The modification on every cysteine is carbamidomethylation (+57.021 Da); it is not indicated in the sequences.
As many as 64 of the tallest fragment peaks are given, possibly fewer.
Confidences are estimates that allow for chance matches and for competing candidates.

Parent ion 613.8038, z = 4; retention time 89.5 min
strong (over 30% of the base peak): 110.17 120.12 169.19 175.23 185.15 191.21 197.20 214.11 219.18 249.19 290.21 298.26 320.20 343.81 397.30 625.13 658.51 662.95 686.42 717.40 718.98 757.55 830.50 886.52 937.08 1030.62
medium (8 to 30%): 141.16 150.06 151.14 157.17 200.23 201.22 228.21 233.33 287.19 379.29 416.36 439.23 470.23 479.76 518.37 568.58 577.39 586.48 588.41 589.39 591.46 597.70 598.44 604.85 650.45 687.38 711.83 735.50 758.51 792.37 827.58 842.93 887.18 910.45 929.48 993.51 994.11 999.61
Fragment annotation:
y1 +R: 175.23
y2 +D: 290.21
y4 +ID: 518.37
y5 +A: 589.39
y6 +P: 686.42
y6^2: 343.81
y8 +SH: 910.45
y11^2 +YLL: 650.45
y12^2 +H: 718.98
y12^3: 479.76
y13^2 +F: 792.37
y14^2 +T: 842.93
y15^2 +S: 886.52
y15^3: 591.46
y16^2 +T: 937.08
y16^3: 625.13
y17^2 +L: 993.51
y17^3: 662.95
y18^3 +F: 711.83
y19^3 +A: 735.50
b2 +TM(+15.99): 249.19
b3 +A: 320.20
b10^2: 577.39
y1-18: 157.17
a4: 439.23
H immonium: 110.17
F immonium: 120.12
y6 M+1: 687.38
Match: TM(+15.99)AFLTSTFHYLLSHPAIDDR
Chance of being right: 99%
PTMs: oxidation on M2 | Molecular formula: C111H166N28O33S | Monoisotopic mass: 2451.1893 Da | Precursor mass error: -1.3 ppm | Explained intensity: 50% | Bonds covered: 15 of 20 | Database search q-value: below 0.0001 | Precursor neutral mass: 2451.186 Da | Order taken from the database: T1-M2, Y11-L13, S14-H15, I18-D19

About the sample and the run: The peptides come from proteins digested with trypsin. For these measurements the instrument was Orbitrap Fusion Lumos. Low-resolution MS/MS; allow 0.5 m/z on fragment masses.